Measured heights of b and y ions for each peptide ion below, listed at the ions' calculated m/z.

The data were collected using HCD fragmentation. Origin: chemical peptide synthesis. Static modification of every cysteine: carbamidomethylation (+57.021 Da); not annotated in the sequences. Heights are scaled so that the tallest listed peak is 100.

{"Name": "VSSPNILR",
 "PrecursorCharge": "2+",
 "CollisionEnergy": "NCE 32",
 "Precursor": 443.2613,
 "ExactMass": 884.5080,
 "peak_list": [
  {"Mz": 175.119, "I": 15.0, "ann": "y1"},
  {"Mz": 187.108, "I": 15.0, "ann": "b2"},
  {"Mz": 288.203, "I": 12.0, "ann": "y2"},
  {"Mz": 306.695, "I": 49.0, "ann": "y5^2+"},
  {"Mz": 350.211, "I": 4.0, "ann": "y6^2+"},
  {"Mz": 401.287, "I": 19.0, "ann": "y3"},
  {"Mz": 515.330, "I": 32.0, "ann": "y4"},
  {"Mz": 612.383, "I": 79.0, "ann": "y5"},
  {"Mz": 699.415, "I": 71.0, "ann": "y6"},
  {"Mz": 786.447, "I": 100.0, "ann": "y7"}
]}

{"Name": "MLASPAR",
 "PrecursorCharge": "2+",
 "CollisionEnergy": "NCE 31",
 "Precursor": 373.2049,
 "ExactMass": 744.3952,
 "peak_list": [
  {"Mz": 175.119, "I": 22.0, "ann": "y1"},
  {"Mz": 245.132, "I": 12.0, "ann": "b2"},
  {"Mz": 316.169, "I": 2.0, "ann": "b3"},
  {"Mz": 343.209, "I": 12.0, "ann": "y3"},
  {"Mz": 430.241, "I": 22.0, "ann": "y4"},
  {"Mz": 501.278, "I": 100.0, "ann": "y5"},
  {"Mz": 614.362, "I": 31.0, "ann": "y6"}
]}

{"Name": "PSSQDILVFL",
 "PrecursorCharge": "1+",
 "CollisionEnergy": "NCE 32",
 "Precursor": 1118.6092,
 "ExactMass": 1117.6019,
 "peak_list": [
  {"Mz": 185.092, "I": 5.0, "ann": "b2"},
  {"Mz": 272.124, "I": 4.0, "ann": "b3"},
  {"Mz": 279.170, "I": 2.0, "ann": "y2"},
  {"Mz": 400.183, "I": 25.0, "ann": "b4"},
  {"Mz": 515.210, "I": 100.0, "ann": "b5"},
  {"Mz": 628.294, "I": 50.0, "ann": "b6"},
  {"Mz": 741.378, "I": 35.0, "ann": "b7"},
  {"Mz": 840.446, "I": 16.0, "ann": "b8"},
  {"Mz": 987.515, "I": 3.0, "ann": "b9"}
]}

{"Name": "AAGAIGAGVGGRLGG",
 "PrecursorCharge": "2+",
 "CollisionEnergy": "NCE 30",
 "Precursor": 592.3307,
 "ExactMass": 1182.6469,
 "peak_list": [
  {"Mz": 143.081, "I": 5.0, "ann": "b2"},
  {"Mz": 200.103, "I": 21.0, "ann": "b3"},
  {"Mz": 246.145, "I": 1.0, "ann": "y3"},
  {"Mz": 271.140, "I": 57.0, "ann": "b4"},
  {"Mz": 384.224, "I": 13.0, "ann": "b5"},
  {"Mz": 441.246, "I": 6.0, "ann": "b6"},
  {"Mz": 457.264, "I": 4.0, "ann": "y11^2+"},
  {"Mz": 459.267, "I": 5.0, "ann": "y5"},
  {"Mz": 512.283, "I": 5.0, "ann": "b7"},
  {"Mz": 516.289, "I": 31.0, "ann": "y6"},
  {"Mz": 526.304, "I": 1.0, "ann": "b13^2+"},
  {"Mz": 569.304, "I": 2.0, "ann": "b8"},
  {"Mz": 615.357, "I": 9.0, "ann": "y7"},
  {"Mz": 668.373, "I": 3.0, "ann": "b9"},
  {"Mz": 672.379, "I": 41.0, "ann": "y8"},
  {"Mz": 725.394, "I": 1.0, "ann": "b10"},
  {"Mz": 743.416, "I": 19.0, "ann": "y9"},
  {"Mz": 800.437, "I": 100.0, "ann": "y10"},
  {"Mz": 913.521, "I": 26.0, "ann": "y11"},
  {"Mz": 938.517, "I": 1.0, "ann": "b12"},
  {"Mz": 984.559, "I": 1.0, "ann": "y12"},
  {"Mz": 1041.580, "I": 5.0, "ann": "y13"}
]}

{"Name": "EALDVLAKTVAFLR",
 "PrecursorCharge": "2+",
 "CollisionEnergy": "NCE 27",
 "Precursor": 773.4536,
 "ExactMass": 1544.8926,
 "peak_list": [
  {"Mz": 201.087, "I": 20.0, "ann": "b2"},
  {"Mz": 429.198, "I": 40.0, "ann": "b4"},
  {"Mz": 528.266, "I": 60.0, "ann": "b5"},
  {"Mz": 559.358, "I": 60.0, "ann": "y10^2+"},
  {"Mz": 616.872, "I": 40.0, "ann": "y11^2+"},
  {"Mz": 641.350, "I": 20.0, "ann": "b6"},
  {"Mz": 673.414, "I": 60.0, "ann": "y12^2+"},
  {"Mz": 706.425, "I": 80.0, "ann": "y6"},
  {"Mz": 834.520, "I": 80.0, "ann": "y7"},
  {"Mz": 905.557, "I": 100.0, "ann": "y8"},
  {"Mz": 1018.641, "I": 80.0, "ann": "y9"}
]}

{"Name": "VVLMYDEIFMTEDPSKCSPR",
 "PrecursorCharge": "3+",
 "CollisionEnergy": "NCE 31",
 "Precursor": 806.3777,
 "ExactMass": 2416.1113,
 "peak_list": [
  {"Mz": 175.119, "I": 12.8, "ann": "y1"},
  {"Mz": 199.144, "I": 100.0, "ann": "b2"},
  {"Mz": 312.228, "I": 44.2, "ann": "b3"},
  {"Mz": 519.234, "I": 7.0, "ann": "y4"},
  {"Mz": 588.769, "I": 5.8, "ann": "y10^2+"},
  {"Mz": 654.290, "I": 7.0, "ann": "y11^2+"},
  {"Mz": 727.824, "I": 27.9, "ann": "y12^2+"},
  {"Mz": 784.366, "I": 16.3, "ann": "y13^2+"},
  {"Mz": 831.414, "I": 94.2, "ann": "y7"},
  {"Mz": 848.887, "I": 19.8, "ann": "y14^2+"},
  {"Mz": 906.401, "I": 30.2, "ann": "y15^2+"},
  {"Mz": 946.441, "I": 22.1, "ann": "y8"},
  {"Mz": 987.932, "I": 54.6, "ann": "y16^2+"},
  {"Mz": 1053.453, "I": 37.2, "ann": "y17^2+"},
  {"Mz": 1075.484, "I": 17.4, "ann": "y9"},
  {"Mz": 1109.995, "I": 30.2, "ann": "y18^2+"},
  {"Mz": 1176.531, "I": 32.6, "ann": "y10"},
  {"Mz": 1307.572, "I": 24.4, "ann": "y11"},
  {"Mz": 1454.640, "I": 24.4, "ann": "y12"}
]}

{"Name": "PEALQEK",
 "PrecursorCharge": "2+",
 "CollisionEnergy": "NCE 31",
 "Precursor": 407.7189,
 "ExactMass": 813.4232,
 "peak_list": [
  {"Mz": 147.113, "I": 34.0, "ann": "y1"},
  {"Mz": 227.103, "I": 45.0, "ann": "b2"},
  {"Mz": 276.155, "I": 25.0, "ann": "y2"},
  {"Mz": 298.140, "I": 28.0, "ann": "b3"},
  {"Mz": 404.214, "I": 19.0, "ann": "y3"},
  {"Mz": 411.224, "I": 13.0, "ann": "b4"},
  {"Mz": 517.298, "I": 21.0, "ann": "y4"},
  {"Mz": 588.335, "I": 99.0, "ann": "y5"},
  {"Mz": 717.378, "I": 100.0, "ann": "y6"}
]}

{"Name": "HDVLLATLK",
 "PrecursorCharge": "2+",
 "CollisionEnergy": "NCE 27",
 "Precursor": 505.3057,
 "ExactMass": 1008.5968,
 "peak_list": [
  {"Mz": 147.113, "I": 47.0, "ann": "y1"},
  {"Mz": 253.093, "I": 96.0, "ann": "b2"},
  {"Mz": 260.197, "I": 28.0, "ann": "y2"},
  {"Mz": 325.187, "I": 5.0, "ann": "b6^2+"},
  {"Mz": 352.162, "I": 24.0, "ann": "b3"},
  {"Mz": 361.245, "I": 17.0, "ann": "y3"},
  {"Mz": 375.711, "I": 6.0, "ann": "b7^2+"},
  {"Mz": 432.282, "I": 13.0, "ann": "y4"},
  {"Mz": 465.246, "I": 21.0, "ann": "b4"},
  {"Mz": 545.366, "I": 16.0, "ann": "y5"},
  {"Mz": 578.330, "I": 23.0, "ann": "b5"},
  {"Mz": 649.367, "I": 31.0, "ann": "b6"},
  {"Mz": 658.450, "I": 31.0, "ann": "y6"},
  {"Mz": 750.414, "I": 38.0, "ann": "b7"},
  {"Mz": 757.518, "I": 75.0, "ann": "y7"},
  {"Mz": 863.499, "I": 11.0, "ann": "b8"},
  {"Mz": 872.545, "I": 100.0, "ann": "y8"}
]}

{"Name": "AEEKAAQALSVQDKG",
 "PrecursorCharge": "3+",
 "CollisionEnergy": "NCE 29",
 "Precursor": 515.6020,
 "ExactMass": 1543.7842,
 "peak_list": [
  {"Mz": 201.087, "I": 25.0, "ann": "b2"},
  {"Mz": 204.134, "I": 12.0, "ann": "y2"},
  {"Mz": 273.648, "I": 4.0, "ann": "y5^2+"},
  {"Mz": 317.164, "I": 4.0, "ann": "y6^2+"},
  {"Mz": 319.161, "I": 15.0, "ann": "y3"},
  {"Mz": 330.130, "I": 4.0, "ann": "b3"},
  {"Mz": 364.682, "I": 19.0, "ann": "b7^2+"},
  {"Mz": 373.706, "I": 6.0, "ann": "y7^2+"},
  {"Mz": 400.201, "I": 22.0, "ann": "b8^2+"},
  {"Mz": 447.220, "I": 28.0, "ann": "y4"},
  {"Mz": 456.743, "I": 3.0, "ann": "b9^2+"},
  {"Mz": 458.225, "I": 2.0, "ann": "b4"},
  {"Mz": 500.259, "I": 5.0, "ann": "b10^2+"},
  {"Mz": 529.262, "I": 7.0, "ann": "b5"},
  {"Mz": 546.288, "I": 26.0, "ann": "y5"},
  {"Mz": 600.299, "I": 12.0, "ann": "b6"},
  {"Mz": 608.338, "I": 4.0, "ann": "y12^2+"},
  {"Mz": 633.320, "I": 100.0, "ann": "y6"},
  {"Mz": 671.336, "I": 4.0, "ann": "b13^2+"},
  {"Mz": 672.859, "I": 13.0, "ann": "y13^2+"},
  {"Mz": 728.357, "I": 27.0, "ann": "b7"},
  {"Mz": 737.381, "I": 5.0, "ann": "y14^2+"},
  {"Mz": 746.404, "I": 22.0, "ann": "y7"},
  {"Mz": 799.394, "I": 55.0, "ann": "b8"},
  {"Mz": 817.441, "I": 17.0, "ann": "y8"},
  {"Mz": 912.479, "I": 3.0, "ann": "b9"},
  {"Mz": 945.500, "I": 1.0, "ann": "y9"},
  {"Mz": 999.511, "I": 2.0, "ann": "b10"},
  {"Mz": 1016.537, "I": 2.0, "ann": "y10"},
  {"Mz": 1087.574, "I": 3.0, "ann": "y11"}
]}

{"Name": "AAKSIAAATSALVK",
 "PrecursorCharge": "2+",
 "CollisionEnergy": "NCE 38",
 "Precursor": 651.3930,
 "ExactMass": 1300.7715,
 "peak_list": [
  {"Mz": 143.081, "I": 26.0, "ann": "b2"},
  {"Mz": 147.113, "I": 76.0, "ann": "y1"},
  {"Mz": 246.181, "I": 62.0, "ann": "y2"},
  {"Mz": 271.176, "I": 41.0, "ann": "b3"},
  {"Mz": 307.187, "I": 2.0, "ann": "b7^2+"},
  {"Mz": 342.706, "I": 8.0, "ann": "b8^2+"},
  {"Mz": 345.213, "I": 9.0, "ann": "y7^2+"},
  {"Mz": 358.208, "I": 100.0, "ann": "b4"},
  {"Mz": 359.265, "I": 44.0, "ann": "y3"},
  {"Mz": 393.229, "I": 3.0, "ann": "b9^2+"},
  {"Mz": 416.250, "I": 8.0, "ann": "y9^2+"},
  {"Mz": 430.302, "I": 28.0, "ann": "y4"},
  {"Mz": 471.293, "I": 27.0, "ann": "b5"},
  {"Mz": 517.334, "I": 36.0, "ann": "y5"},
  {"Mz": 542.330, "I": 22.0, "ann": "b6"},
  {"Mz": 580.356, "I": 14.0, "ann": "y12^2+"},
  {"Mz": 613.367, "I": 13.0, "ann": "b7"},
  {"Mz": 618.382, "I": 32.0, "ann": "y6"},
  {"Mz": 684.404, "I": 12.0, "ann": "b8"},
  {"Mz": 689.419, "I": 37.0, "ann": "y7"},
  {"Mz": 760.456, "I": 49.0, "ann": "y8"},
  {"Mz": 785.452, "I": 3.0, "ann": "b9"},
  {"Mz": 831.493, "I": 87.0, "ann": "y9"},
  {"Mz": 872.484, "I": 4.0, "ann": "b10"},
  {"Mz": 943.521, "I": 8.0, "ann": "b11"},
  {"Mz": 944.578, "I": 41.0, "ann": "y10"},
  {"Mz": 1031.609, "I": 59.0, "ann": "y11"},
  {"Mz": 1056.605, "I": 3.0, "ann": "b12"},
  {"Mz": 1159.704, "I": 4.0, "ann": "y12"}
]}

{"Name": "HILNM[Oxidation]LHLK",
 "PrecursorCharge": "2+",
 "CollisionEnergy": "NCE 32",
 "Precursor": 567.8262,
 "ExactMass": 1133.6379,
 "peak_list": [
  {"Mz": 147.113, "I": 18.0, "ann": "y1"},
  {"Mz": 251.150, "I": 100.0, "ann": "b2"},
  {"Mz": 260.197, "I": 19.0, "ann": "y2"},
  {"Mz": 313.160, "I": 3.0, "ann": "b5^2+"},
  {"Mz": 364.234, "I": 9.0, "ann": "b3"},
  {"Mz": 397.256, "I": 17.0, "ann": "y3"},
  {"Mz": 438.231, "I": 38.0, "ann": "b7^2+"},
  {"Mz": 478.277, "I": 4.0, "ann": "b4"},
  {"Mz": 494.773, "I": 7.0, "ann": "b8^2+"},
  {"Mz": 499.297, "I": 3.0, "ann": "y8^2+"},
  {"Mz": 510.340, "I": 3.0, "ann": "y4"},
  {"Mz": 625.313, "I": 17.0, "ann": "b5"},
  {"Mz": 657.375, "I": 3.0, "ann": "y5"},
  {"Mz": 738.397, "I": 26.0, "ann": "b6"},
  {"Mz": 771.418, "I": 13.0, "ann": "y6"},
  {"Mz": 875.456, "I": 8.0, "ann": "b7"},
  {"Mz": 884.502, "I": 70.0, "ann": "y7"},
  {"Mz": 997.586, "I": 18.0, "ann": "y8"}
]}